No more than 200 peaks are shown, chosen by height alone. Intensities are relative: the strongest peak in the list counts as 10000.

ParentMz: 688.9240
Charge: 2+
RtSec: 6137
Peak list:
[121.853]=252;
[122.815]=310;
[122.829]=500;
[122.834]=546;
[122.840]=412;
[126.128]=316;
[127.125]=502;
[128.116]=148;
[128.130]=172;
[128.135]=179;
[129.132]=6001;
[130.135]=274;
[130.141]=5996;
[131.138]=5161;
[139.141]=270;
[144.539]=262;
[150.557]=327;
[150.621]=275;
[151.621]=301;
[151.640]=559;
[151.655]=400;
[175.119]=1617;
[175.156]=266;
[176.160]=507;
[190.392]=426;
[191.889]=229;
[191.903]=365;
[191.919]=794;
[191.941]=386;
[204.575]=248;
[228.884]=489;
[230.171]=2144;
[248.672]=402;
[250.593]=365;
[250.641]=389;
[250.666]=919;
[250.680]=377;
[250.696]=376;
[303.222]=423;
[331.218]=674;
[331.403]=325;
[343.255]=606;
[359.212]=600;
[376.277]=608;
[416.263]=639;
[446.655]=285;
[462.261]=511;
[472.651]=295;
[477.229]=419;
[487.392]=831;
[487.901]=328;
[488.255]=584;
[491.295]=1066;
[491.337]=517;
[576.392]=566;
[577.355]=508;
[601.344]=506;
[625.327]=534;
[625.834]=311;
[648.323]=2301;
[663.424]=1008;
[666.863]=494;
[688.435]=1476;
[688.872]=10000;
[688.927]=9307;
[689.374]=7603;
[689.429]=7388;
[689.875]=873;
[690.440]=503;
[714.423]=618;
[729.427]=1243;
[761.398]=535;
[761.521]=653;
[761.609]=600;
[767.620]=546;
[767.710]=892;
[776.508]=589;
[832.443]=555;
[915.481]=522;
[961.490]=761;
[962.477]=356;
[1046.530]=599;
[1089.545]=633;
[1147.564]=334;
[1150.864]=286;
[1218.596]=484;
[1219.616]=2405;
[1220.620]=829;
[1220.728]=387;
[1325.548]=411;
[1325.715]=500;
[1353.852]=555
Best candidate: [TMT6plex]-EELISSIK[TMT6plex], good, 90%
Modifications: a TMT 6/10/11-plex tag on the N-terminus and a TMT 6/10/11-plex tag on K8; Elemental formula: C56[13C]8H111N11[15N]2O19; Calculated monoisotopic mass: 1375.8328 Da; Protein's organism: Lacticaseibacillus rhamnosus; Measured neutral mass: 1375.833 Da; Residues the ladder does not order: S6-I7
Assigned peaks: reporter ion = 126.128 | reporter ion = 127.125 | reporter ion = 128.130 | reporter ion = 128.135 | reporter ion = 129.132 | reporter ion = 130.135 | reporter ion = 130.141 | reporter ion = 131.138 | tag ion = 230.171 | a1 = 331.218 | b1 = 359.212 | y1 = 376.277 | b2 = 488.255 | y3 = 576.392 | b3 = 601.344 | y4 = 663.424 | precursor^2 = 688.927 | precursor^2 13C = 689.429 | b4 = 714.423 | y5 = 776.508
Probable co-eluting peptide: [TMT6plex]-TMADLAEQIR/2 at m/z 688.87, with y1 = 175.119 | y3 = 416.263 | b2 = 462.261 | b4 = 648.323 | y6 = 729.427 | b6 = 832.443 | b7 = 961.490 | y9 = 1046.530 | b8 = 1089.545

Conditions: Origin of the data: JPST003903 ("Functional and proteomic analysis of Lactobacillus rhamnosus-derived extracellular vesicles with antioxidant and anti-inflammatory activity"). The sample analysed here came from Lacticaseibacillus rhamnosus. Sample details: strain: BS-Pro-8 (KCTC 15876BP); material: bacterial vesicles (extracellular vesicles and cell-derived vesicles, pooled); method: TMT 6-plex, nano-LC C18, Orbitrap Exploris 480; tmt channels: extracellular vesicles and cell-derived vesicles. Peptides were produced with trypsin as the protease. Ion dissociation was performed by HCD.